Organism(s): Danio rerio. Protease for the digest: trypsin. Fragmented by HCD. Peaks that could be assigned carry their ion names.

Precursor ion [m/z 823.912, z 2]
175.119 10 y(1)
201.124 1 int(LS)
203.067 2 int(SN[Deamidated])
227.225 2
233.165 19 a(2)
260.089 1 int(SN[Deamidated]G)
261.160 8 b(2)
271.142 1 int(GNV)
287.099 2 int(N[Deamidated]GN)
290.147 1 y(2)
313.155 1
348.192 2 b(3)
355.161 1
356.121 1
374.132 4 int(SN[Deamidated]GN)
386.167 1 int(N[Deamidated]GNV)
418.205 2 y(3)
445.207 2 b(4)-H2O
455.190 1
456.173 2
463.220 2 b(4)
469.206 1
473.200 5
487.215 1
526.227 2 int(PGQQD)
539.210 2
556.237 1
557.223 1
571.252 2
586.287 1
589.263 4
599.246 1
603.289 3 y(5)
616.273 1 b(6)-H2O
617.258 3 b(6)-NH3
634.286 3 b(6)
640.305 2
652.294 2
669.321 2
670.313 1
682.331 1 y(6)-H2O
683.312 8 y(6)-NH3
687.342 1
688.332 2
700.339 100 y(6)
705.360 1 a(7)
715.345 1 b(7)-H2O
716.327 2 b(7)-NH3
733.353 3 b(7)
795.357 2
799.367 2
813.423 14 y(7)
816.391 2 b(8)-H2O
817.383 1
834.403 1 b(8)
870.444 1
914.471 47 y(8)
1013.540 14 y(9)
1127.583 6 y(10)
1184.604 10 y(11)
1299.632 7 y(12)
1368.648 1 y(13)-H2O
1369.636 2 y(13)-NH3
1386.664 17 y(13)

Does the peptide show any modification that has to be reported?
Yes, it carries deamidation on N4.

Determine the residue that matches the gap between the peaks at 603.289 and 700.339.
The peaks are 97.050 apart, matching proline (P) with residue mass 97.053.

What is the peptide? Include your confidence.
FLSN[Deamidated]GNVTIPGQQDR [99%]

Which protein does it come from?
Myosin-9a isoform X1 (myh9a, A0A8M2BD16), residues 307 to 321 (shared; other genes: 1).

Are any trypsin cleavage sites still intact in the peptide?
Count: 0.

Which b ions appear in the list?
b2, b3, b4, b6, b7 and b8.

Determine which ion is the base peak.
The m/z 700.339 peak is y(6), meaning the last 6 residues (PGQQDR), charge 1+.